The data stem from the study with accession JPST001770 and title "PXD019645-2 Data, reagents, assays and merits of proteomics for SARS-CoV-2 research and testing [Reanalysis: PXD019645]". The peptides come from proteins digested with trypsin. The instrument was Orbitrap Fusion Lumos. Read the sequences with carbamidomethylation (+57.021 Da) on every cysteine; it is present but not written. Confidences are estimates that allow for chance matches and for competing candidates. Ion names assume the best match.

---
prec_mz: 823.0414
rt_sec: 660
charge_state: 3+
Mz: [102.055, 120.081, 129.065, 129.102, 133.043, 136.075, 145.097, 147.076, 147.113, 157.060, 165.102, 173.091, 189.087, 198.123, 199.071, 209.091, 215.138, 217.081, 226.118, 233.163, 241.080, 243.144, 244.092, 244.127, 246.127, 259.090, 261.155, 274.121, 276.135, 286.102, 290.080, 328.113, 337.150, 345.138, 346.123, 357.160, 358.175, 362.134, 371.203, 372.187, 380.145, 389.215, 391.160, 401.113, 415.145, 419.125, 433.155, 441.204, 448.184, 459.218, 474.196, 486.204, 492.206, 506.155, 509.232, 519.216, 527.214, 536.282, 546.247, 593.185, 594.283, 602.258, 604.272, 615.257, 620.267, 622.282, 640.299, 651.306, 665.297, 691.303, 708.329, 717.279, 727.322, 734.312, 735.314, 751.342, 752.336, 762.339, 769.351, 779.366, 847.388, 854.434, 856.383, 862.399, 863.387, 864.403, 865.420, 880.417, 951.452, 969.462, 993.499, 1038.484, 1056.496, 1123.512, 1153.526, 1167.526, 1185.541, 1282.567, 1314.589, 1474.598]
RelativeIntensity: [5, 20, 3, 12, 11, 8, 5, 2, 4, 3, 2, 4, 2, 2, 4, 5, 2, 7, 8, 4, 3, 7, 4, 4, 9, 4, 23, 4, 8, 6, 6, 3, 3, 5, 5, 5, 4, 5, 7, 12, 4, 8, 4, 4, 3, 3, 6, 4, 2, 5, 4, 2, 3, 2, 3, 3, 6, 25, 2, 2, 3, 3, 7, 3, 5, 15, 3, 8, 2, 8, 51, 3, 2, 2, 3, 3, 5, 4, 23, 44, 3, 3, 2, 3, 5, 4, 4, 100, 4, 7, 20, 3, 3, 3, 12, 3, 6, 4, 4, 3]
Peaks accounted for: 102.055 = imm. E; 120.081 = imm. F; 129.065 = internal AG; 129.102 = y1-H2O; 133.043 = imm. C(cam); 136.075 = imm. Y; 145.097 = internal TA-CO; 147.113 = y1; 173.091 = internal TA; 189.087 = internal DT-CO; 199.071 = internal DT-H2O; 215.138 = internal IT; 217.081 = internal DT; 226.118 = b2-NH3; 241.080 = internal EE-H2O; 243.144 = b2; 244.092 = internal AGD; 244.127 = y2-NH3; 246.127 = internal CI-CO; 259.090 = internal EE; 261.155 = y2; 274.121 = internal CI; 276.135 = internal FQ; 290.080 = internal EC; 328.113 = internal SEE-H2O; 345.138 = internal TAGD; 346.123 = internal SEE; 358.175 = b3; 362.134 = internal DTY-H2O; 371.203 = y3-H2O; 372.187 = y3-NH3; 380.145 = internal DTY; 389.215 = y3; 391.160 = internal DFQ; 401.113 = internal EEC-H2O; 419.125 = internal EEC; 433.155 = internal SSEE; 441.204 = b4-H2O; 448.184 = internal GDFQ; 459.218 = b4; 506.155 = internal SEEC; 527.214 = internal DTYF; 536.282 = y4; 594.283 = a5; 604.272 = b5-H2O; 622.282 = b5; 651.306 = y5; 691.303 = y6-NH3; 708.329 = y6; 751.342 = b6-H2O; 762.339 = y7-NH3; 769.351 = b6; 779.366 = y7; 862.399 = y8-H2O; 863.387 = y8-NH3; 880.417 = y8; 951.452 = b8-H2O; 969.462 = b8; 993.499 = y9; 1038.484 = b9-H2O; 1056.496 = b9; 1153.526 = y10; 1167.526 = b10-H2O; 1185.541 = b10; 1282.567 = y11; 1314.589 = b11; 1474.598 = b12
Leading candidate: NKDTYFLSSEECITAGDFQNK
Assignment confidence: 99%
Mods: only the fixed ones | Explained intensity: 86% | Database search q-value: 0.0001 | Precursor neutral mass: 2466.102 Da